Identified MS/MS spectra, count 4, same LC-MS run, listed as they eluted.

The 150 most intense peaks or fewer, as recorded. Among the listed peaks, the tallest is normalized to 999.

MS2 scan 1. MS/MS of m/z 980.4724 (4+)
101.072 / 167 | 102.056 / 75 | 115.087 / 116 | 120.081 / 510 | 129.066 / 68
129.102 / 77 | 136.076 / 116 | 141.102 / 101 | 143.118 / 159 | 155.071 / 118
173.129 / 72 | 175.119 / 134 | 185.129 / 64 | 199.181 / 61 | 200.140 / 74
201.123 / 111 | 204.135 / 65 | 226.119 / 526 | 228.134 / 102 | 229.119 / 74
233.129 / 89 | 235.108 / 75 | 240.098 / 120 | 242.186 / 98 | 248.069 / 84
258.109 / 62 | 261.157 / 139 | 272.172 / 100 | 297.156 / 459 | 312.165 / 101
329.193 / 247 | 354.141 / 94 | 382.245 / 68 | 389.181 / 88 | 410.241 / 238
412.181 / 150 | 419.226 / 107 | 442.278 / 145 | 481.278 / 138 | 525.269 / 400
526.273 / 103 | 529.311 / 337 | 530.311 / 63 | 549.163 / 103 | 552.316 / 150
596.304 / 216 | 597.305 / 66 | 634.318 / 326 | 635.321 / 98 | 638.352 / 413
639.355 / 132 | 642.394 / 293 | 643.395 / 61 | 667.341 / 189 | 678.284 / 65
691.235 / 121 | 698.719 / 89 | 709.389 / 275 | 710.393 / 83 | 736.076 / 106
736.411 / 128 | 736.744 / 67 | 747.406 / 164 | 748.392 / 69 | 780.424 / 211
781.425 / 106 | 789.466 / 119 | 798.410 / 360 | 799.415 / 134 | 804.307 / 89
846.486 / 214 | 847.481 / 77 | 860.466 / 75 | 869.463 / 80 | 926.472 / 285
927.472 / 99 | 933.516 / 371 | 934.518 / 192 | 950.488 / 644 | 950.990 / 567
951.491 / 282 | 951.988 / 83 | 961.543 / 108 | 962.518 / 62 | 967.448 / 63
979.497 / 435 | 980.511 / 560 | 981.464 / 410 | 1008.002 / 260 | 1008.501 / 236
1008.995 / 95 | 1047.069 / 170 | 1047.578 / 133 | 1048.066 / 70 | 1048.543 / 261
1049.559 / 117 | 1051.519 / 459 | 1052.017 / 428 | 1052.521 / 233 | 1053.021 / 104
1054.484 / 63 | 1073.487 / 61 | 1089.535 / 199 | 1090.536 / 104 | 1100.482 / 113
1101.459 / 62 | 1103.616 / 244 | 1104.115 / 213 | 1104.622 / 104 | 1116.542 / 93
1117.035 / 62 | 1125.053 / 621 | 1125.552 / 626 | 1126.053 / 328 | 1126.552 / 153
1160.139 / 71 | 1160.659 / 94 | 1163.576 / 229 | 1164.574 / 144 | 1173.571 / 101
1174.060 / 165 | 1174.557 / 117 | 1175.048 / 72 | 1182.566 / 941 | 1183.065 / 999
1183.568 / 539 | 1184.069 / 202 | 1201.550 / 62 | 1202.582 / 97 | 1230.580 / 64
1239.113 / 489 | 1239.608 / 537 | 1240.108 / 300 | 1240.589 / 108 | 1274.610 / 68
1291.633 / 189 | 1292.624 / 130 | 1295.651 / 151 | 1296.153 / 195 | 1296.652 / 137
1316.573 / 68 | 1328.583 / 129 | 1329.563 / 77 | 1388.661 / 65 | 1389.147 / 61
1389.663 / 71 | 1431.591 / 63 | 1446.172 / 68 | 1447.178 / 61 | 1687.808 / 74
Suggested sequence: IDPQALAASC[+57.0215]DGELLDFSDGRPQAVQDDSGFLSLGPR picked at isotope +1
Reliability: 99%
PTMs: carbamidomethylation on C10 | Chemical formula: C167H261N47O60S | Order taken from the database: I1-D2, P3-A5, S9-E13, G20-V25
Assignments: 175.12 [y1]; 272.17 [y2]; 329.19 [y3]; 442.28 [y4]; 529.31 [y5]; 642.39 [y6]; 789.47 [y7]; 846.49 [y8]; 933.52 [y9]; 1048.54 [y10]; 1163.58 [y11]; 1291.63 [y12]; 950.49 [y18++]; 1008.00 [y19++]; 1051.52 [y20++]; 1125.05 [y21++]; 1182.57 [y22++]; 1239.11 [y23++]; 1295.65 [y24++]; 229.12 [b2]; 525.27 [b5]; 638.35 [b6]; 709.39 [b7]; 780.42 [b8]; 1328.58 [b13]; 312.17 [y3-NH3]; 1274.61 [y12-NH3]; 1116.54 [y21-NH3++]; 1173.57 [y22-H2O++]; 1174.06 [y22-NH3++]; 201.12 [a2]; 185.13 [internal AL]; 200.14 [internal VQ-CO]; 226.12 [internal PQ]; 228.13 [internal VQ]; 235.11 [internal FS]; 248.07 [internal SC[+57.0215]]; 297.16 [internal PQA]; 410.24 [internal PQAL]; 412.18 [internal DPQA]; 481.28 [internal PQALA]; 552.32 [internal PQALAA]; 101.07 [Imm-Q]; 102.06 [Imm-E]; 120.08 [Imm-F]; 526.27 [b5 isotope]; 530.31 [y5 isotope]; 639.36 [b6 isotope]; 643.40 [y6 isotope]; 710.39 [b7 isotope]; 781.43 [b8 isotope]; 934.52 [y9 isotope]; 950.99 [y18++ isotope]; 951.49 [y18++ 2nd isotope]; 951.99 [y18++ 3rd isotope]; 1008.50 [y19++ isotope]; 1009.00 [y19++ 2nd isotope]; 1052.02 [y20++ isotope]; 1052.52 [y20++ 2nd isotope]; 1053.02 [y20++ 3rd isotope]; 1117.04 [y21-NH3++ isotope]; 1125.55 [y21++ isotope]; 1126.05 [y21++ 2nd isotope]; 1126.55 [y21++ 3rd isotope]; 1164.57 [y11 isotope]; 1174.56 [y22-NH3++ isotope]; 1183.07 [y22++ isotope]; 1183.57 [y22++ 2nd isotope]; 1184.07 [y22++ 3rd isotope]; 1239.61 [y23++ isotope]; 1240.11 [y23++ 2nd isotope]; 1296.15 [y24++ isotope]; 1296.65 [y24++ 2nd isotope]

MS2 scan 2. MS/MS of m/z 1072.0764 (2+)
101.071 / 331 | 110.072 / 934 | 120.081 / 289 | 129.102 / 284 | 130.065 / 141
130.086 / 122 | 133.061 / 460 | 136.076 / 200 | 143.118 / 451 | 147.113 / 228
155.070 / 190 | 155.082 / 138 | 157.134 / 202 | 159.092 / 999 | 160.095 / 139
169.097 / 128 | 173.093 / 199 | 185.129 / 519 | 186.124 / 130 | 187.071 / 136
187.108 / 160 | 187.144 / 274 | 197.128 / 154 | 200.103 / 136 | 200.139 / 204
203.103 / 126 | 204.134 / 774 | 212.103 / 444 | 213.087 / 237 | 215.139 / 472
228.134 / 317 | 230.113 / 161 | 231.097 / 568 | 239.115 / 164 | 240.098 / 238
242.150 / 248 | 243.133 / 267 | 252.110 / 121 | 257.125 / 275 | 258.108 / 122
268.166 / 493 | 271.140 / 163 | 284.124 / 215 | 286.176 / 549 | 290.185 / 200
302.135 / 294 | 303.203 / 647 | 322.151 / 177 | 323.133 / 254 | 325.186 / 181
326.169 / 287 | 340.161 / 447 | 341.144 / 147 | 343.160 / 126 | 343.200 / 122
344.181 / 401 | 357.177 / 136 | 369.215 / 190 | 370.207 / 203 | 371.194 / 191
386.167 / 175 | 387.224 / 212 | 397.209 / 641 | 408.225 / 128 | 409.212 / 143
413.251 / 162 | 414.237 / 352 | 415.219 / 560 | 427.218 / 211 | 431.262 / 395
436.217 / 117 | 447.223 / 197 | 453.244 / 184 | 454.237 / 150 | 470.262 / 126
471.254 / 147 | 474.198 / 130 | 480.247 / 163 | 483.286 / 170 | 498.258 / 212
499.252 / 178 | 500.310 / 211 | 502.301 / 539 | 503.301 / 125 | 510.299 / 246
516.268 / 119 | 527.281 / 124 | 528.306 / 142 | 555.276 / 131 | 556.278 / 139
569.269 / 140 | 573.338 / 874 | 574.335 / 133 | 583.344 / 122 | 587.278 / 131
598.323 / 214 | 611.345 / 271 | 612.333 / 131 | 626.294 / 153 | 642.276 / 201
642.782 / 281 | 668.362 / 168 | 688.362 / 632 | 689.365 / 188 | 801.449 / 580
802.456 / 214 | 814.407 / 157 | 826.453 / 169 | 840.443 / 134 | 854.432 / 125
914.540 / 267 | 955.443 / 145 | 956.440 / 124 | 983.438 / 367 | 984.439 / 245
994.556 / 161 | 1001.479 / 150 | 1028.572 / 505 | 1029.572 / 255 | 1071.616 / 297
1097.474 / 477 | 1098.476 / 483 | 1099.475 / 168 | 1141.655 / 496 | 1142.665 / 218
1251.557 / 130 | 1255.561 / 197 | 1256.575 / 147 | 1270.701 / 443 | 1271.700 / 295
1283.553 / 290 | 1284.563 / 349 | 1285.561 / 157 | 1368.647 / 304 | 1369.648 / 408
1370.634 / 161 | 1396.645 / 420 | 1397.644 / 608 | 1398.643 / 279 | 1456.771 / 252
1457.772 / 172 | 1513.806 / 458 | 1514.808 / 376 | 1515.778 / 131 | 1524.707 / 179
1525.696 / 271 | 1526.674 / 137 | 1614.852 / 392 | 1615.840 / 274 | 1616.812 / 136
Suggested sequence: LATELTGWELNILDAAQVGK picked at isotope +1
Reliability: 99%
PTMs: none | Chemical formula: C96H156N24O31 | Source protein: Transcription termination/antitermination protein NusA (nusA, A0A291IKG8) | Order taken from the database: L1-A2
Assignments: 147.11 [y1]; 204.13 [y2]; 303.20 [y3]; 431.26 [y4]; 502.30 [y5]; 573.34 [y6]; 688.36 [y7]; 801.45 [y8]; 914.54 [y9]; 1028.57 [y10]; 1141.66 [y11]; 1270.70 [y12]; 1456.77 [y13]; 1513.81 [y14]; 1614.85 [y15]; 185.13 [b2]; 286.18 [b3]; 415.22 [b4]; 528.31 [b5]; 129.10 [y1-H2O]; 130.09 [y1-NH3]; 186.12 [y2-H2O]; 187.11 [y2-NH3]; 413.25 [y4-H2O]; 414.24 [y4-NH3]; 268.17 [b3-H2O]; 397.21 [b4-H2O]; 611.35 [b6-H2O]; 668.36 [b7-H2O]; 854.43 [b8-H2O]; 157.13 [a2]; 387.22 [a4]; 500.31 [a5]; 258.11 [internal DAA]; 271.14 [internal AAQ]; 284.12 [internal ATE-H2O]; 302.14 [internal ATE]; 326.17 [internal TEL-H2O]; 344.18 [internal TEL]; 357.18 [internal ELN]; 370.21 [internal AAQV]; 371.19 [internal LDAA]; 386.17 [internal DAAQ]; 470.26 [internal ELNI]; 474.20 [internal TGWE]; 101.07 [Imm-Q]; 159.09 [Imm-W]; 160.10 [Imm-W isotope]; 503.30 [y5 isotope]; 689.37 [y7 isotope]; 802.46 [y8 isotope]; 1029.57 [y10 isotope]; 1142.67 [y11 isotope]; 1271.70 [y12 isotope]; 1457.77 [y13 isotope]; 1514.81 [y14 isotope]

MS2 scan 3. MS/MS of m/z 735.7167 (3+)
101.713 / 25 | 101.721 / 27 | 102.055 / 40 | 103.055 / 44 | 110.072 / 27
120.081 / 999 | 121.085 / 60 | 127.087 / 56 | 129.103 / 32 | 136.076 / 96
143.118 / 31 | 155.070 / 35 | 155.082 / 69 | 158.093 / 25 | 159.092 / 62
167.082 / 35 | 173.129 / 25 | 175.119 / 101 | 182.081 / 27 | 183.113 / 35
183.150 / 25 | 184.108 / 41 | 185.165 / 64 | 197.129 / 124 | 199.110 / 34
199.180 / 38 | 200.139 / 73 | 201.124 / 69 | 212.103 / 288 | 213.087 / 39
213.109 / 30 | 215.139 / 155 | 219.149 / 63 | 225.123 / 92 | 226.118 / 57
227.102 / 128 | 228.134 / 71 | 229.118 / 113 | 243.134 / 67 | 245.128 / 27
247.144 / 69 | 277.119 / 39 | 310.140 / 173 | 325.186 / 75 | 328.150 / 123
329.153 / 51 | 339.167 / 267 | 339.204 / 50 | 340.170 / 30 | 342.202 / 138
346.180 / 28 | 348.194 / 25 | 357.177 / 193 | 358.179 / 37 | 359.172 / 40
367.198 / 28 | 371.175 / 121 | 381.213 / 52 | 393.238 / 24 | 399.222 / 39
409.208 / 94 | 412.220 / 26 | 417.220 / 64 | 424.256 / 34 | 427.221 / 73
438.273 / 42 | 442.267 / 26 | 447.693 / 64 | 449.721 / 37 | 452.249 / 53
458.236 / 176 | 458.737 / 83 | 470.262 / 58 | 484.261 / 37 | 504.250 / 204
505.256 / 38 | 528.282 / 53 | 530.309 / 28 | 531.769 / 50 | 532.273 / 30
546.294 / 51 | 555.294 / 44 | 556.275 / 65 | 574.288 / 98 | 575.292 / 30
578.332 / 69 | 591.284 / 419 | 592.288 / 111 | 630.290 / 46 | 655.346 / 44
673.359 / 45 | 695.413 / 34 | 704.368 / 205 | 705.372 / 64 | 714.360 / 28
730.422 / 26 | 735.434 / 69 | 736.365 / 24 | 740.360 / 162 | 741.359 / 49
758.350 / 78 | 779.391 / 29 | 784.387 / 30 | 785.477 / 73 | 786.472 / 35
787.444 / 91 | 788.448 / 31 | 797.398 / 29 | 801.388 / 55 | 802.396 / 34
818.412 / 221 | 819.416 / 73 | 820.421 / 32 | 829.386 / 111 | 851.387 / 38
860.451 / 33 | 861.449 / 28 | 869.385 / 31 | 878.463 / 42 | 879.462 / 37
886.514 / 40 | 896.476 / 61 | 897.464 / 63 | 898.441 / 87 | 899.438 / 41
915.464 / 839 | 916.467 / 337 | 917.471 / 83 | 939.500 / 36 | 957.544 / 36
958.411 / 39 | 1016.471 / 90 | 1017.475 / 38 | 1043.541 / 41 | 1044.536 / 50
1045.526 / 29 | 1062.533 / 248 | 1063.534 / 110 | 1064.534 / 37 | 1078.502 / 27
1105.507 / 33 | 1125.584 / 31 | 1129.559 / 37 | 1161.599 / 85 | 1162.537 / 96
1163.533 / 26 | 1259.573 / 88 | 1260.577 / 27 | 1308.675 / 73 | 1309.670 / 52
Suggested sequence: ELNLPETVFVFPNLSSANGR picked at isotope +1
Reliability: 99%
PTMs: none | Chemical formula: C99H154N26O31 | Source protein: Phenazine biosynthesis protein PhzF (A1356_00395, A0A177P8X2) | Order taken from the database: E1-L2, P5-T7, N18-G19
Assignments: 175.12 [y1]; 346.18 [y3]; 417.22 [y4]; 504.25 [y5]; 591.28 [y6]; 704.37 [y7]; 818.41 [y8]; 915.46 [y9]; 458.24 [y9++]; 1062.53 [y10]; 531.77 [y10++]; 1161.60 [y11]; 1308.68 [y12]; 243.13 [b2]; 357.18 [b3]; 470.26 [b4]; 797.40 [b7]; 896.48 [b8]; 1043.54 [b9]; 158.09 [y1-NH3]; 801.39 [y8-NH3]; 898.44 [y9-NH3]; 449.72 [y9-NH3++]; 225.12 [b2-H2O]; 339.17 [b3-H2O]; 452.25 [b4-H2O]; 779.39 [b7-H2O]; 878.46 [b8-H2O]; 1125.58 [b10-NH3]; 102.06 [a1]; 215.14 [a2]; 442.27 [a4]; 173.13 [internal TV-CO]; 183.11 [internal TV-H2O]; 184.11 [internal PN-CO]; 199.11 [internal PE-CO]; 200.14 [internal LN-CO]; 201.12 [internal TV]; 212.10 [internal PN]; 219.15 [internal VF-CO]; 227.10 [internal PE]; 228.13 [internal LN]; 245.13 [internal FP]; 247.14 [internal VF]; 310.14 [internal PET-H2O]; 325.19 [internal NLP]; 328.15 [internal PET]; 348.19 [internal TVF]; 359.17 [internal FPN]; 412.22 [internal PNLS]; 427.22 [internal PETV]; 438.27 [internal LNLP]; 574.29 [internal PETVF]; 673.36 [internal PETVFV]; 120.08 [Imm-F]; 121.09 [Imm-F isotope]; 213.11 [internal PN isotope]; 329.15 [internal PET isotope]; 340.17 [b3-H2O isotope]; 358.18 [b3 isotope]; 458.74 [y9++ isotope]; 505.26 [y5 isotope]; 532.27 [y10++ isotope]; 575.29 [internal PETVF isotope]; 592.29 [y6 isotope]; 705.37 [y7 isotope]; 802.40 [y8-NH3 isotope]; 819.42 [y8 isotope]; 820.42 [y8 2nd isotope]; 879.46 [b8-H2O isotope]; 899.44 [y9-NH3 isotope]; 916.47 [y9 isotope]; 917.47 [y9 2nd isotope]; 1044.54 [b9 isotope]; 1063.53 [y10 isotope]; 1064.53 [y10 2nd isotope]; 1309.67 [y12 isotope]

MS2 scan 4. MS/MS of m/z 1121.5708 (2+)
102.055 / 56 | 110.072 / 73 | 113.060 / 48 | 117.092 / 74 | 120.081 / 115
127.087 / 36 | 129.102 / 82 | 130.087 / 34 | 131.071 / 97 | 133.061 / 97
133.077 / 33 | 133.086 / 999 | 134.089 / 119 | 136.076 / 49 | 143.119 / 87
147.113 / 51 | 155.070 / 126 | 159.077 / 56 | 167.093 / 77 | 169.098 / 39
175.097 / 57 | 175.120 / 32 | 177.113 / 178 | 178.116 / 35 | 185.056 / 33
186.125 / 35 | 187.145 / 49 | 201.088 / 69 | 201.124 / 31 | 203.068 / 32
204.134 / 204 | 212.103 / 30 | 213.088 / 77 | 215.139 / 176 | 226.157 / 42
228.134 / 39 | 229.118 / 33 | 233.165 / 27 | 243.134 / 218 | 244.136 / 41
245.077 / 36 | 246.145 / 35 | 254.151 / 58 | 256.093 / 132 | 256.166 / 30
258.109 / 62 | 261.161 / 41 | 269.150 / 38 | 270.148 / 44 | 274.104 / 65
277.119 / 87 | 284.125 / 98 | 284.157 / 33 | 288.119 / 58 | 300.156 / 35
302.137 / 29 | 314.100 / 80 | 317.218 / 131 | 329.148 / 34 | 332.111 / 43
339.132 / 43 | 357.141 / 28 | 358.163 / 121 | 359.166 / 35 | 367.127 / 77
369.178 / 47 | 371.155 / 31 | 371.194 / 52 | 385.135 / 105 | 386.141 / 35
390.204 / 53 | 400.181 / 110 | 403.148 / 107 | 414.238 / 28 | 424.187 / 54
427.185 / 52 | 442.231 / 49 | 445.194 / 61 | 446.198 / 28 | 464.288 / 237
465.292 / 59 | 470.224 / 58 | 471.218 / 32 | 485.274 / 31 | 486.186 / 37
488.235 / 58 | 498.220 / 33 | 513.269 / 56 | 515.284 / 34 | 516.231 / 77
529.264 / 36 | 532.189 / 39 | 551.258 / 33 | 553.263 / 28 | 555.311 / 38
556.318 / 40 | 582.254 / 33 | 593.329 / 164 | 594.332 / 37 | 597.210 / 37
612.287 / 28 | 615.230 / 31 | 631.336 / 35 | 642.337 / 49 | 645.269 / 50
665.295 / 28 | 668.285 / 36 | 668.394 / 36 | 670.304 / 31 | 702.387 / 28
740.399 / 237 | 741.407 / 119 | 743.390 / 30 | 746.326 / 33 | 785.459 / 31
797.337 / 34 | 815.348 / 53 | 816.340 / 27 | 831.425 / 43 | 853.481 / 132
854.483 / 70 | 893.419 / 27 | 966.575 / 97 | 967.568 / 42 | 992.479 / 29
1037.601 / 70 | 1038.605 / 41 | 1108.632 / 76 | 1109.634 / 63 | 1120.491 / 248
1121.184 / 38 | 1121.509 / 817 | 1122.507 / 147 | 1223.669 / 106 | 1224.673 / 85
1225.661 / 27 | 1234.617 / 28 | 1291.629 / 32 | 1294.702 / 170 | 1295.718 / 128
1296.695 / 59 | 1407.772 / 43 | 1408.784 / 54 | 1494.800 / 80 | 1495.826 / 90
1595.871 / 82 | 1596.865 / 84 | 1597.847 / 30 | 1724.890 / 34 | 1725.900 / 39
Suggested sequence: LEDSAETSLADAALLFEFLGK picked at isotope +2
Reliability: 99%
PTMs: none | Chemical formula: C101H158N22O35 | Order taken from the database: L1-E2
Assignments: 147.11 [y1]; 204.13 [y2]; 317.22 [y3]; 464.29 [y4]; 593.33 [y5]; 740.40 [y6]; 853.48 [y7]; 966.58 [y8]; 1037.60 [y9]; 1108.63 [y10]; 1223.67 [y11]; 1294.70 [y12]; 1407.77 [y13]; 1595.87 [y15]; 1724.89 [y16]; 243.13 [b2]; 358.16 [b3]; 445.19 [b4]; 516.23 [b5]; 645.27 [b6]; 746.33 [b7]; 129.10 [y1-H2O]; 130.09 [y1-NH3]; 186.13 [y2-H2O]; 427.19 [b4-H2O]; 498.22 [b5-H2O]; 815.35 [b8-H2O]; 215.14 [a2]; 488.24 [a5]; 256.09 [internal DSA-H2O]; 256.17 [internal AAL]; 258.11 [internal ADA]; 274.10 [internal DSA]; 284.13 [internal AET-H2O]; 288.12 [internal SAE]; 300.16 [internal LAD]; 302.14 [internal AET]; 314.10 [internal EDS-H2O]; 329.15 [internal ADAA]; 332.11 [internal EDS]; 371.19 [internal LADA]; 390.20 [internal LFE]; 403.15 [internal EDSA]; 424.19 [internal FEF]; 102.06 [Imm-E]; 120.08 [Imm-F]; 244.14 [b2 isotope]; 359.17 [b3 isotope]; 446.20 [b4 isotope]; 465.29 [y4 isotope]; 594.33 [y5 isotope]; 741.41 [y6 isotope]; 854.48 [y7 isotope]; 1038.61 [y9 isotope]; 1109.63 [y10 isotope]; 1224.67 [y11 isotope]; 1408.78 [y13 isotope]; 1596.87 [y15 isotope]; 1725.90 [y16 isotope]

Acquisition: Sample origin: Methylomonas sp. Conditions of this sample: strain: DH-1; material: cells; medium: nitrate mineral salts medium with 20% methane. Proteins were cut into peptides with trypsin. These are HCD spectra acquired on Q Exactive Plus.